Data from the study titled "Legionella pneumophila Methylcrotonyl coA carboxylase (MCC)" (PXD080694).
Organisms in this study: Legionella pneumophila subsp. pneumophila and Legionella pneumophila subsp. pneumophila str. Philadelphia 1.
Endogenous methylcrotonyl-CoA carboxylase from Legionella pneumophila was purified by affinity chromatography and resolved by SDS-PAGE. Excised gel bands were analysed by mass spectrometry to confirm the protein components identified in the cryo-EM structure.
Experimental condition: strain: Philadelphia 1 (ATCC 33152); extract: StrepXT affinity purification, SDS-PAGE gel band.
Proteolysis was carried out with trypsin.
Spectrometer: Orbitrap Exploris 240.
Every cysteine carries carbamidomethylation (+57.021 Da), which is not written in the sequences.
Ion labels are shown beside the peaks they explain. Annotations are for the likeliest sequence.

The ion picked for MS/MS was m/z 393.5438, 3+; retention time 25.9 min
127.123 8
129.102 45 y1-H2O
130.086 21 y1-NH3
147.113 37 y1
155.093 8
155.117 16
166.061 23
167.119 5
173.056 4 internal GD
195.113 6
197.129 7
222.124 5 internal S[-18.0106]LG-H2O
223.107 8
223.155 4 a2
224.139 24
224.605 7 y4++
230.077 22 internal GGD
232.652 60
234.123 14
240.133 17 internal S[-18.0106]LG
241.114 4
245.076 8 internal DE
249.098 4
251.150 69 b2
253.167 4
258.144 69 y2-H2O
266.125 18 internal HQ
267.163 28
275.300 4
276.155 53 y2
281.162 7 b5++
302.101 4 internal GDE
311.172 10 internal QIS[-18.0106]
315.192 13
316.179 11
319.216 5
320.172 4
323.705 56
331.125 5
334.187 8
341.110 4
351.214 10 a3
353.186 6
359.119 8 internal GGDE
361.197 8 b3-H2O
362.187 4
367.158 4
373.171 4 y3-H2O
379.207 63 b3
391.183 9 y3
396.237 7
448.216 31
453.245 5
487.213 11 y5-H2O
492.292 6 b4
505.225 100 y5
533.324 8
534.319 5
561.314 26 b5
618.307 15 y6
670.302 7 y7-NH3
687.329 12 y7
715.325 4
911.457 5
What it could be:
- IHQIS[-18.0106]LGGDEK, probability 90%
Precursor error: +0.4 ppm
Bond coverage: 9 of 10
Protein match: Propionyl CoA carboxylase beta subunit (lpg1827, Q5ZUH1)
Taxon: Legionella pneumophila
Residues the ladder does not order: I1-H2